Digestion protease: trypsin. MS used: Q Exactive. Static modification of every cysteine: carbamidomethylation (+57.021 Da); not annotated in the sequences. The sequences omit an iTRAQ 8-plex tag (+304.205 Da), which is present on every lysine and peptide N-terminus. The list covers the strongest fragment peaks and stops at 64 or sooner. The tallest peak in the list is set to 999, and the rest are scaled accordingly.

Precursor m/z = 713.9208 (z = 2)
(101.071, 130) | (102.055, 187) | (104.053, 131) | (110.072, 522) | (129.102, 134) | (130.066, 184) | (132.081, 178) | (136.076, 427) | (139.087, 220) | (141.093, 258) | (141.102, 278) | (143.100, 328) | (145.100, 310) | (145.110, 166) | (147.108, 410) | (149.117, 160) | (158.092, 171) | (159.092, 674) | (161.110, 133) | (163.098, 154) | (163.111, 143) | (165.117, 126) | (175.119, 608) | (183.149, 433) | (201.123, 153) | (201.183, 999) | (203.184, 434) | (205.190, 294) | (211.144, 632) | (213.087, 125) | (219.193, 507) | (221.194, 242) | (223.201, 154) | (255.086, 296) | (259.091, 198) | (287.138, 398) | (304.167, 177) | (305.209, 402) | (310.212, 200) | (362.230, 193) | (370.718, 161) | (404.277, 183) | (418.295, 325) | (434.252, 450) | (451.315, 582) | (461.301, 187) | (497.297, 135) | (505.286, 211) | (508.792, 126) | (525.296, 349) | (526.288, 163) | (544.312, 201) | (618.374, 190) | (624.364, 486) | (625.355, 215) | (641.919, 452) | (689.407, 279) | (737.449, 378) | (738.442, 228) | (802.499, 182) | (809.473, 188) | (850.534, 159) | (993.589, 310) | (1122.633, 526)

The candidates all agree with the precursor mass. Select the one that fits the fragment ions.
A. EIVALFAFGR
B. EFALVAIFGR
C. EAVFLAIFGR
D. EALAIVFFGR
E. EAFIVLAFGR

The peptide is EALAIVFFGR (D). Matches among the b and y ions: 4 for A, 4 for B, 5 for C, 11 for D and 5 for E.

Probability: 99%
Fragment annotation:
mz,ion
102.055,imm. E
158.092,y(1)-NH3
175.119,y(1)
434.252,b(1)
497.297,y(9)²⁺
505.286,b(2)
618.374,b(3)
625.355,y(5)
689.407,b(4)
738.442,y(6)
802.499,b(5)
809.473,y(7)
993.589,y(9)